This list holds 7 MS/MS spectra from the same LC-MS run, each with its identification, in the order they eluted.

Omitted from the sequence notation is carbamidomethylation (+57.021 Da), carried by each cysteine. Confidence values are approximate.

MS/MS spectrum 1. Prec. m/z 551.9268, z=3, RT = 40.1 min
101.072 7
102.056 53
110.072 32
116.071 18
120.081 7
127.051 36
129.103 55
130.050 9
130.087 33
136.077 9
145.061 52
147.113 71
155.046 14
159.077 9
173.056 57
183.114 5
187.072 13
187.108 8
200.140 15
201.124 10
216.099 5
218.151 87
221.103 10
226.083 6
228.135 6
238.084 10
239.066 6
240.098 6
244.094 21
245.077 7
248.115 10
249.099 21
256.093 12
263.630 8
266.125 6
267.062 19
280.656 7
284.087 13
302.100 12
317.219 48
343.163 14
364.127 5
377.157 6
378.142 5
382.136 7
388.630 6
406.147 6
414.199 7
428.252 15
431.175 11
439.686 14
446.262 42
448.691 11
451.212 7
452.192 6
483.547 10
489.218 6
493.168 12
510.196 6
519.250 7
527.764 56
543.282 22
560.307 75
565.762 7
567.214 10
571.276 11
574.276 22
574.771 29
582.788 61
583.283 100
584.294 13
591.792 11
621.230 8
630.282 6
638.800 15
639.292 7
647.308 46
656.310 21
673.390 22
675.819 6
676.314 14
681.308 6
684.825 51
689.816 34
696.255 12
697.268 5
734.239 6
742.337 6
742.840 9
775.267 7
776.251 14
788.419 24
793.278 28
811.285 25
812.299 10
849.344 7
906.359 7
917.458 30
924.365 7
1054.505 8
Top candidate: [Acetyl]-KDGEQHEDLNEVAK
Match probability: 0.90
Theoretical neutral mass: 1652.7642 Da
Error: -3.4 ppm
Bonds covered: 13 of 13
Species: Homo sapiens
Peak identities: 147.113 -> y1 | 218.151 -> y2 | 317.219 -> y3 | 446.262 -> y4 | 560.307 -> y5 | 280.656 -> y5^2+ | 673.390 -> y6 | 788.419 -> y7 | 917.458 -> y8 | 527.764 -> y9^2+ | 591.792 -> y10^2+ | 656.310 -> y11^2+ | 684.825 -> y12^2+ | 742.337 -> y13^2+ | 343.163 -> b3 | 129.103 -> y1-18 | 130.087 -> y1-17 | 200.140 -> y2-18 | 201.124 -> y2-17 | 428.252 -> y4-18 | 543.282 -> y5-17 | 519.250 -> y9-17^2+ | 582.788 -> y10-18^2+ | 583.283 -> y10-17^2+ | 647.308 -> y11-18^2+ | 675.819 -> y12-18^2+ | 676.314 -> y12-17^2+ | 849.344 -> b7-17 | 145.061 -> DG-28 internal | 159.077 -> GE-28 internal | 173.056 -> DG internal | 187.072 -> GE internal | 216.099 -> NE-28 internal | 226.083 -> NE-18 internal | 228.135 -> LN internal | 244.094 -> NE internal | 245.077 -> ED internal | 266.125 -> QH internal | 284.087 -> DGE-18 internal | 302.100 -> DGE internal | 364.127 -> HED-18 internal | 382.136 -> HED internal | 414.199 -> NEVA internal | 452.192 -> GEQH internal | 510.196 -> QHED internal | 101.072 -> immonium Q | 102.056 -> immonium E | 110.072 -> immonium H | 742.840 -> y13^2+ iso1

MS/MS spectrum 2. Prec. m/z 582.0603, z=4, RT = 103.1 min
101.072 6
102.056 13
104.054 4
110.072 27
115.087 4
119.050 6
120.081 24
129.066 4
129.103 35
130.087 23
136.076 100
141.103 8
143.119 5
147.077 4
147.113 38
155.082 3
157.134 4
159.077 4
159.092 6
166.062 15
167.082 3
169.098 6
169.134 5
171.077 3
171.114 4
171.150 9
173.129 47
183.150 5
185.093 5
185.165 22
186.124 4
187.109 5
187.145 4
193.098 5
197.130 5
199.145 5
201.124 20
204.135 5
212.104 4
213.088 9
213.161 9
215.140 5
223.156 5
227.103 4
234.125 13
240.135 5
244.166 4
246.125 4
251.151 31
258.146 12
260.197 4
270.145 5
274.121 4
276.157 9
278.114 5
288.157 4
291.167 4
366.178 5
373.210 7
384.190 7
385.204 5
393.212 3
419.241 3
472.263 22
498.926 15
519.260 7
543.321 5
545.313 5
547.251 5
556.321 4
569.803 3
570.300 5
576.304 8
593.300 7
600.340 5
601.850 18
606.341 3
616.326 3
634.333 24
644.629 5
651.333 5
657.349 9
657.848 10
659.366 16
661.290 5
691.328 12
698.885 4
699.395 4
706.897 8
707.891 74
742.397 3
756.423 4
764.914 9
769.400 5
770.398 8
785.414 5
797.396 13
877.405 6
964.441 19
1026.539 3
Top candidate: IHPATGGYNPDLVRAYGPGLEK
Match probability: 0.99
Theoretical neutral mass: 2324.1913 Da
Error: +8.9 ppm
Bonds covered: 12 of 21
Species: Homo sapiens
Peak identities: 147.113 -> y1 | 276.157 -> y2 | 543.321 -> y5 | 600.340 -> y6 | 545.313 -> y10^2+ | 601.850 -> y11^2+ | 659.366 -> y12^2+ | 707.891 -> y13^2+ | 472.263 -> y13^3+ | 764.914 -> y14^2+ | 251.151 -> b2 | 419.241 -> b4 | 634.333 -> b7 | 797.396 -> b8 | 129.103 -> y1-18 | 130.087 -> y1-17 | 258.146 -> y2-18 | 698.885 -> y13-18^2+ | 616.326 -> b7-18 | 223.156 -> a2 | 606.341 -> a7 | 769.400 -> a8 | 141.103 -> PA-28 internal | 143.119 -> GL-28 internal | 155.082 -> GP internal | 159.077 -> TG internal | 169.098 -> PA internal | 171.114 -> GL internal | 185.093 -> PD-28 internal | 185.165 -> LV-28 internal | 212.104 -> NP internal | 213.088 -> PD internal | 213.161 -> LV internal | 270.145 -> PAT internal | 278.114 -> YN internal | 384.190 -> PATGG internal | 547.251 -> PATGGY internal | 102.056 -> immonium E | 110.072 -> immonium H | 136.076 -> immonium Y

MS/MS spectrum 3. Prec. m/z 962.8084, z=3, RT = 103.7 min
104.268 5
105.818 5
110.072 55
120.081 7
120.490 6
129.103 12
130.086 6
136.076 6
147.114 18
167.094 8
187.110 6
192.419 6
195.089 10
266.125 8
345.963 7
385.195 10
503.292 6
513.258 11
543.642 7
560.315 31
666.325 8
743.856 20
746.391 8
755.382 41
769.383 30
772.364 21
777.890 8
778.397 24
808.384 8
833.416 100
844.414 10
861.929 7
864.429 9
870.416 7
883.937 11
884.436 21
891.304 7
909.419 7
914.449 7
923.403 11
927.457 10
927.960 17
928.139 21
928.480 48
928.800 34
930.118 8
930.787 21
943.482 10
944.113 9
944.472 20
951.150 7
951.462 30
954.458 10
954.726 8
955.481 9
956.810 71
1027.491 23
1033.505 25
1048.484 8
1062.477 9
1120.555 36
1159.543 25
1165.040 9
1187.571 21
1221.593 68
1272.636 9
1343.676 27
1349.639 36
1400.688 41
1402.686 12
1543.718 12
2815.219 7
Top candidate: NNRQPYAVSELAGHQTSAESWGTGRAV
Match probability: 0.99
Theoretical neutral mass: 2885.3805 Da
Error: +7.9 ppm
Bonds covered: 16 of 26
Species: Homo sapiens
Peak identities: 503.292 -> y5 | 560.315 -> y6 | 746.391 -> y7 | 833.416 -> y8 | 1033.505 -> y10 | 1120.555 -> y11 | 1221.593 -> y12 | 1349.639 -> y13 | 743.856 -> y14^2+ | 1543.718 -> y15 | 772.364 -> y15^2+ | 864.429 -> y17^2+ | 1187.571 -> y23^2+ | 385.195 -> b3 | 513.258 -> b4 | 844.414 -> b7 | 943.482 -> b8 | 1159.543 -> b10 | 1272.636 -> b11 | 1343.676 -> b12 | 1400.688 -> b13 | 769.383 -> b14^2+ | 883.937 -> b16^2+ | 927.457 -> b17^2+ | 1027.491 -> b19^2+ | 944.472 -> y9-18 | 666.325 -> y13-18^2+ | 954.458 -> b18-17^2+ | 1062.477 -> b20-17^2+ | 956.810 -> precursor-18^3+ | 167.094 -> GH-28 internal | 187.110 -> VS internal | 195.089 -> GH internal | 266.125 -> HQ internal | 110.072 -> immonium H | 136.076 -> immonium Y | 884.436 -> b16^2+ iso1 | 927.960 -> b17^2+ iso1

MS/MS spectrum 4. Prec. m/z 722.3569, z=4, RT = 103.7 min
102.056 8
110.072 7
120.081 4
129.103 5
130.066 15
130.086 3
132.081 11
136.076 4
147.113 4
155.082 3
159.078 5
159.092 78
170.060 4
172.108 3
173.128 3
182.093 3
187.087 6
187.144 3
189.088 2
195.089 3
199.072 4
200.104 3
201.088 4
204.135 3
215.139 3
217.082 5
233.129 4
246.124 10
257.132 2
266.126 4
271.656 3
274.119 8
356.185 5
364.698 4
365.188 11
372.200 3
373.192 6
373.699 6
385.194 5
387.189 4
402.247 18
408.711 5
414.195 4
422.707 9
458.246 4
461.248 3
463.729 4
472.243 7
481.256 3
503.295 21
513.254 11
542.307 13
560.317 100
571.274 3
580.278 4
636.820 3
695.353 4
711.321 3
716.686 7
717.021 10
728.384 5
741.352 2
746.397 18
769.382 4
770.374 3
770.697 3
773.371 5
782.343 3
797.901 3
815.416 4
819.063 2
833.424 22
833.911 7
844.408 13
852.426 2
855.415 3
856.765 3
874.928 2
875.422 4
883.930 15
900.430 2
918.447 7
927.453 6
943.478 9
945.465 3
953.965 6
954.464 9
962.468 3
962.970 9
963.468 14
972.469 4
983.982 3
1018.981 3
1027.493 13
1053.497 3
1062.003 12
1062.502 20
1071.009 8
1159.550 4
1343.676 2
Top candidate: NNRQPYAVSELAGHQTSAESWGTGRAV
Match probability: 0.99
Theoretical neutral mass: 2885.3805 Da
Error: +6.2 ppm
Bonds covered: 17 of 26
Species: Homo sapiens
Peak identities: 402.247 -> y4 | 503.295 -> y5 | 560.317 -> y6 | 746.397 -> y7 | 373.699 -> y7^2+ | 833.424 -> y8 | 962.468 -> y9 | 972.469 -> y19^2+ | 385.194 -> b3 | 513.254 -> b4 | 257.132 -> b4^2+ | 773.371 -> b6 | 387.189 -> b6^2+ | 844.408 -> b7 | 422.707 -> b7^2+ | 943.478 -> b8 | 472.243 -> b8^2+ | 1159.550 -> b10 | 580.278 -> b10^2+ | 636.820 -> b11^2+ | 1343.676 -> b12 | 769.382 -> b14^2+ | 883.930 -> b16^2+ | 927.453 -> b17^2+ | 962.970 -> b18^2+ | 1027.493 -> b19^2+ | 1071.009 -> b20^2+ | 542.307 -> y6-18 | 271.656 -> y6-18^2+ | 728.384 -> y7-18 | 364.698 -> y7-18^2+ | 365.188 -> y7-17^2+ | 815.416 -> y8-18 | 855.415 -> y17-18^2+ | 963.468 -> y19-18^2+ | 414.195 -> b7-17^2+ | 463.729 -> b8-17^2+ | 571.274 -> b10-18^2+ | 874.928 -> b16-18^2+ | 875.422 -> b16-17^2+ | 918.447 -> b17-18^2+ | 953.965 -> b18-18^2+ | 954.464 -> b18-17^2+ | 1018.981 -> b19-17^2+ | 1062.003 -> b20-18^2+ | 1062.502 -> b20-17^2+ | 159.078 -> SA internal | 189.088 -> TS internal | 195.089 -> GH internal | 199.072 -> SE-18 internal | 201.088 -> AE internal | 217.082 -> SE internal | 246.124 -> SW-28 internal | 266.126 -> HQ internal | 274.119 -> SW internal | 372.200 -> GTGR internal | 102.056 -> immonium E | 110.072 -> immonium H | 136.076 -> immonium Y | 159.092 -> immonium W

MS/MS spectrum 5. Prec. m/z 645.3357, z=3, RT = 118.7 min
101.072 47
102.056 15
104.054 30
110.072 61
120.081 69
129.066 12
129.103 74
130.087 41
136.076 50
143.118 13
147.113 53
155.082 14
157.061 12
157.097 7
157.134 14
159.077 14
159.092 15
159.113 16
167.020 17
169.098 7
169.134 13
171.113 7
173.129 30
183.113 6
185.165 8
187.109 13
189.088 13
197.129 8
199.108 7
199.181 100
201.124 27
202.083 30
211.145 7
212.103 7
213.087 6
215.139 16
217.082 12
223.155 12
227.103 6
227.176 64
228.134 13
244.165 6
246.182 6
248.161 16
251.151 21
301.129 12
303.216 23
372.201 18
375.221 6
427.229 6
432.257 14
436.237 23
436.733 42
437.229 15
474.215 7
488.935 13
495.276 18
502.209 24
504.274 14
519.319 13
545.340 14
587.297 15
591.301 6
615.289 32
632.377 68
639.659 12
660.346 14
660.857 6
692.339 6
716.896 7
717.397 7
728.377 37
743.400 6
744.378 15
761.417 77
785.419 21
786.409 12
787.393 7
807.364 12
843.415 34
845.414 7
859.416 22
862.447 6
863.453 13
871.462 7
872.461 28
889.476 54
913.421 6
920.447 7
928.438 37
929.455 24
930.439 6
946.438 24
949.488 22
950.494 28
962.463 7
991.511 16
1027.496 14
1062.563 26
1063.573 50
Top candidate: SNYHLLMSVQESLERK
Match probability: 0.99
Theoretical neutral mass: 1932.9727 Da
Error: +6.5 ppm
Bonds covered: 14 of 15
Species: Homo sapiens
Peak identities: 147.113 -> y1 | 303.216 -> y2 | 432.257 -> y3 | 545.340 -> y4 | 632.377 -> y5 | 761.417 -> y6 | 889.476 -> y7 | 660.346 -> y11^2+ | 716.896 -> y12^2+ | 785.419 -> y13^2+ | 202.083 -> b2 | 502.209 -> b4 | 615.289 -> b5 | 728.377 -> b6 | 859.416 -> b7 | 946.438 -> b8 | 587.297 -> b10^2+ | 129.103 -> y1-18 | 130.087 -> y1-17 | 743.400 -> y6-18 | 372.201 -> y6-18^2+ | 871.462 -> y7-18 | 872.461 -> y7-17 | 436.237 -> y7-18^2+ | 436.733 -> y7-17^2+ | 928.438 -> b8-18 | 1027.496 -> b9-18 | 639.659 -> precursor-17^3+ | 159.113 -> SV-28 internal | 169.098 -> SV-18 internal | 173.129 -> SL-28 internal | 183.113 -> SL-18 internal | 187.109 -> SV internal | 189.088 -> ES-28 internal | 199.181 -> LL-28 internal | 201.124 -> SL internal | 217.082 -> ES internal | 223.155 -> HL-28 internal | 227.176 -> LL internal | 228.134 -> VQ internal | 251.151 -> HL internal | 301.129 -> YH internal | 495.276 -> HLLM internal | 101.072 -> immonium Q | 102.056 -> immonium E | 104.054 -> immonium M | 110.072 -> immonium H | 136.076 -> immonium Y | 717.397 -> y12^2+ iso1

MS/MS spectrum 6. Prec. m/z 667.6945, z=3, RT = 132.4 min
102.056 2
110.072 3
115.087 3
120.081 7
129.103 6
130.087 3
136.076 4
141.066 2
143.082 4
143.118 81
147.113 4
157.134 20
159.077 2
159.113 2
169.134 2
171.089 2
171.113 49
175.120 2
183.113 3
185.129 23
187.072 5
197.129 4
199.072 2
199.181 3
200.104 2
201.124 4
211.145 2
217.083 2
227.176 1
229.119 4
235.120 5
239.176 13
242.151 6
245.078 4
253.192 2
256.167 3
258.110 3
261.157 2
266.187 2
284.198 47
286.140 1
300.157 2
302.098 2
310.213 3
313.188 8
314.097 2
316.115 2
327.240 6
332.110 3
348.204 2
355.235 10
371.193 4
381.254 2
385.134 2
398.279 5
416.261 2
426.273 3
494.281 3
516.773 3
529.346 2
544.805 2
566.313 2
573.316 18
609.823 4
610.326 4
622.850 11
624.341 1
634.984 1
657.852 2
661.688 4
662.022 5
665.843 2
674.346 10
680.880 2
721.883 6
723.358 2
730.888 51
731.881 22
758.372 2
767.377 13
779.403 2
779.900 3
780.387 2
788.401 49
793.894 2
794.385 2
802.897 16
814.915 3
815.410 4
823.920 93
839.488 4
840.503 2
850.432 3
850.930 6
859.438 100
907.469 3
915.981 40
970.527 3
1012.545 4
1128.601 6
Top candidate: GILAADESVGTMGNRLQRI
Match probability: 0.99
Theoretical neutral mass: 2000.0473 Da
Error: +7.2 ppm
Bonds covered: 11 of 18
Species: Homo sapiens
Peak identities: 416.261 -> y3 | 529.346 -> y4 | 494.281 -> y8^2+ | 544.805 -> y9^2+ | 573.316 -> y10^2+ | 622.850 -> y11^2+ | 730.888 -> y13^2+ | 788.401 -> y14^2+ | 823.920 -> y15^2+ | 859.438 -> y16^2+ | 915.981 -> y17^2+ | 171.113 -> b2 | 284.198 -> b3 | 355.235 -> b4 | 426.273 -> b5 | 839.488 -> y7-17 | 970.527 -> y8-17 | 1128.601 -> y10-17 | 657.852 -> y12-17^2+ | 721.883 -> y13-18^2+ | 779.403 -> y14-18^2+ | 814.915 -> y15-18^2+ | 815.410 -> y15-17^2+ | 850.432 -> y16-18^2+ | 850.930 -> y16-17^2+ | 907.469 -> y17-17^2+ | 266.187 -> b3-18 | 143.118 -> a2 | 327.240 -> a4 | 398.279 -> a5 | 661.688 -> precursor-18^3+ | 662.022 -> precursor-17^3+ | 115.087 -> AA-28 internal | 141.066 -> GT-18 internal | 143.082 -> AA internal | 157.134 -> LA-28 internal | 159.077 -> GT internal | 185.129 -> LA internal | 187.072 -> AD internal | 199.072 -> ES-18 internal | 199.181 -> IL-28 internal | 217.083 -> ES internal | 227.176 -> IL internal | 242.151 -> LQ internal | 245.078 -> DE internal | 256.167 -> LAA internal | 258.110 -> AAD internal | 314.097 -> DES-18 internal | 316.115 -> ADE internal | 332.110 -> DES internal | 371.193 -> LAAD internal | 102.056 -> immonium E | 779.900 -> y14-18^2+ iso1

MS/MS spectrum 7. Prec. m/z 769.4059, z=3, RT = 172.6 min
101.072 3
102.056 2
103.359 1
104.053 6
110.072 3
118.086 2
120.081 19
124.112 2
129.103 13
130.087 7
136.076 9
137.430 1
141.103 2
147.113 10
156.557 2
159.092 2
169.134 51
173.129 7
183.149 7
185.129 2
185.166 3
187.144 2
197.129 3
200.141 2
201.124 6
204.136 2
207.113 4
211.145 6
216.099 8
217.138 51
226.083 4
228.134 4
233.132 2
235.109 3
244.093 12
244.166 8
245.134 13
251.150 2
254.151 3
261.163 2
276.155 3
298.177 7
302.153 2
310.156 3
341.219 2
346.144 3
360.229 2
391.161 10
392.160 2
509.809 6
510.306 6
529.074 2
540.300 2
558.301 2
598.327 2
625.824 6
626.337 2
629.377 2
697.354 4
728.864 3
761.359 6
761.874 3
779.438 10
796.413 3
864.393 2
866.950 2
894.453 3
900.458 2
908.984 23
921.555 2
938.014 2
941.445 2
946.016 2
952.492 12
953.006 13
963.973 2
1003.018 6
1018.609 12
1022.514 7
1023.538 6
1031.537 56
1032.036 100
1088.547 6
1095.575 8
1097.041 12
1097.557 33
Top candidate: IMGTSPLQIDRAEDRSIFSAV
Match probability: 0.99
Theoretical neutral mass: 2305.1736 Da
Error: +9.6 ppm
Bonds covered: 10 of 20
Species: Homo sapiens
Peak identities: 118.086 -> y1 | 276.155 -> y3 | 779.438 -> y7 | 894.453 -> y8 | 625.824 -> y11^2+ | 908.984 -> y16^2+ | 952.492 -> y17^2+ | 1003.018 -> y18^2+ | 1031.537 -> y19^2+ | 1097.041 -> y20^2+ | 245.134 -> b2 | 302.153 -> b3 | 900.458 -> y16-17^2+ | 1022.514 -> y19-18^2+ | 1088.547 -> y20-17^2+ | 217.138 -> a2 | 298.177 -> SPL internal | 101.072 -> immonium Q | 102.056 -> immonium E | 104.053 -> immonium M | 120.081 -> immonium F | 1032.036 -> y19^2+ iso1

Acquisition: Species of origin: Homo sapiens. The method of fragmentation was HCD.